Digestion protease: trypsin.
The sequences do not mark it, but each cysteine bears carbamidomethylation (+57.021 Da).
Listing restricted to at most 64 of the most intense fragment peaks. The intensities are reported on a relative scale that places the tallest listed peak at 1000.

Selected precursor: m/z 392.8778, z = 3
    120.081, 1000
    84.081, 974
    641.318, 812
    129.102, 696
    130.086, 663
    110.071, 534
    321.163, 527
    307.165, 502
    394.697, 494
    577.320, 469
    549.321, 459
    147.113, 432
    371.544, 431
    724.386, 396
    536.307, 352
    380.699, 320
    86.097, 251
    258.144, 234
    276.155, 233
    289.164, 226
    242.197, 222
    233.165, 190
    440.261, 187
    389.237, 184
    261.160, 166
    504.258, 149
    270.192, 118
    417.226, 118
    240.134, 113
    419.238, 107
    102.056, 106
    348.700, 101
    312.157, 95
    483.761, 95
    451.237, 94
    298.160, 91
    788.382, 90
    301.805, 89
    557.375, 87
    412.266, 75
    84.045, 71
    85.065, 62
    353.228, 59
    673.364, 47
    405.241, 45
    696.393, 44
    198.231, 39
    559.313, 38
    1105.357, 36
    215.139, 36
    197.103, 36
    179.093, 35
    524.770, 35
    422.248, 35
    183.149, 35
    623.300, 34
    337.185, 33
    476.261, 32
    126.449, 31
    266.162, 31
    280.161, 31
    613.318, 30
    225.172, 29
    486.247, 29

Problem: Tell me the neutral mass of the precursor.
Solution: Applying (m/z − 1.00728) × 3 yields 1175.612 Da.

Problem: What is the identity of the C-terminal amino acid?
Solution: K, that is, lysine.

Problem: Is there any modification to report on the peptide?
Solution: Yes. Modification entry: oxidation on M3.

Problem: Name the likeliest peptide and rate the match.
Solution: RIM(ox)SHFLEK, 0.99

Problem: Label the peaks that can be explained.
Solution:
120.08  Imm-F
84.08  Imm-K-NH3
641.32  b5
129.10  y1-H2O
130.09  y1-NH3
110.07  Imm-H
321.16  b5^2
394.70  b6^2
577.32  b5-CH4SO
147.11  y1
371.54  precursor-CH4SO^3
724.39  b6-CH4SO
536.31  y4
380.70  y6^2
86.10  Imm-L/I
258.14  y2-H2O
276.16  y2
242.20  a2
233.17  internal FL-CO
440.26  b4-CH4SO
389.24  y3
261.16  internal FL
504.26  b4
270.19  b2
417.23  b3
102.06  Imm-E
312.16  b5-H2O^2
451.24  b7^2
788.38  b6
84.05  Imm-E-H2O
353.23  b3-CH4SO
673.36  y5
623.30  b5-H2O
337.19  y5^2
476.26  a4
613.32  a5
486.25  b4-H2O

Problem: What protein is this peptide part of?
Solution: 5-oxoprolinase (SMACR_03136, A0A8S8ZXX1), residues 54 to 62.